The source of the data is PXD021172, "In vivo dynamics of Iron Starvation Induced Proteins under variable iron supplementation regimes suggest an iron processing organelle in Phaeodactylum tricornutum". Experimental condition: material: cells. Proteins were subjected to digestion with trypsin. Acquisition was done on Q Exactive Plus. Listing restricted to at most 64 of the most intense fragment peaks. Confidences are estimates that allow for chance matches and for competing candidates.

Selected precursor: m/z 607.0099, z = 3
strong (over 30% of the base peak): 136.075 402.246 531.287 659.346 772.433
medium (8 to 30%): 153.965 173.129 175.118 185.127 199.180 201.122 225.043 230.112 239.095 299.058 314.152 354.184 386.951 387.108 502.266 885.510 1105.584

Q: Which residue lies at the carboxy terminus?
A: Arginine, written R.

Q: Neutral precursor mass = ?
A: 1818.008 Da, found by subtracting 1.00728 from the m/z and multiplying the difference by 3.

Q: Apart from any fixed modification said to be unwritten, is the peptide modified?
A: No, none.

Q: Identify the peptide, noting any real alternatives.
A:
1. ISMLAVVGYLIQEAGVR 0.99

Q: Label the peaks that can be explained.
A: immonium Y 136.075; a2 173.129; y1 175.118; internal LA 185.127; b2 201.122; b3-H2O 314.152; y4 402.246; y5 531.287; y6 659.346; y7 772.433; y8 885.510; y10 1105.584

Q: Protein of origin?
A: Uncharacterized protein (PTTT1_LOCUS19954, A0A8J9SUV6), residues 73 to 89.

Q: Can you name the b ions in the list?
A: b2.

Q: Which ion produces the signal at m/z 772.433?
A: The peak at m/z 772.433 is the ion y7, which here means the last 7 residues (IQEAGVR), charge 1+.

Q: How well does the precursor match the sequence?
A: The calculated m/z is 607.0097, so the error is +0.3 ppm.